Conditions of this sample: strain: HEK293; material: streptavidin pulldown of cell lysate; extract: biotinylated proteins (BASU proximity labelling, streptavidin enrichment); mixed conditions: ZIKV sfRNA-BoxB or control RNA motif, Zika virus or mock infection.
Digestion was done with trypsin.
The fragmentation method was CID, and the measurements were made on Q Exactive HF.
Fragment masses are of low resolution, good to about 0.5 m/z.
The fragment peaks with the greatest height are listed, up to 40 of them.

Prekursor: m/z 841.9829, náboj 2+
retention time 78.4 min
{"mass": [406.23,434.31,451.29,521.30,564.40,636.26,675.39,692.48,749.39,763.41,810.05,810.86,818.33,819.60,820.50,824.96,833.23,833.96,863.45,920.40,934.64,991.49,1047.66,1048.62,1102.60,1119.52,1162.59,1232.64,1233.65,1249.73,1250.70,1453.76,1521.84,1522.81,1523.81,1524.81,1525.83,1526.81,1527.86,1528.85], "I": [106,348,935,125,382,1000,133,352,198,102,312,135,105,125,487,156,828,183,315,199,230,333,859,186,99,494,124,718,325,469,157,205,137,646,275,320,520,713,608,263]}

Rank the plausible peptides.
(tmtpro)-ESDLNGAQIK(tmtpro)
Estimated confidence: secure

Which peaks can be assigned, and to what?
{"406.23": "a1", "434.31": "b1", "451.29": "y1", "521.30": "b2", "564.40": "y2", "636.26": "b3", "675.39": "y3-NH3", "692.48": "y3", "749.39": "b4", "763.41": "y4", "820.50": "y5", "833.23": "prec-H2O^2+", "833.96": "prec-NH3^2+", "863.45": "b5", "920.40": "b6", "934.64": "y6", "991.49": "b7", "1047.66": "y7", "1048.62": "y7 isotope", "1102.60": "b8-NH3", "1119.52": "b8", "1162.59": "y8", "1232.64": "b9", "1233.65": "b9 isotope", "1249.73": "y9", "1250.70": "y9 isotope"}

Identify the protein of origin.
Lamin-B1 (LMNB1, P20700), residues 125 to 134.

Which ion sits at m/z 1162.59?
For m/z 1162.59, the assignment is y8: the last 8 residues (DLNGAQIK), charge 1+.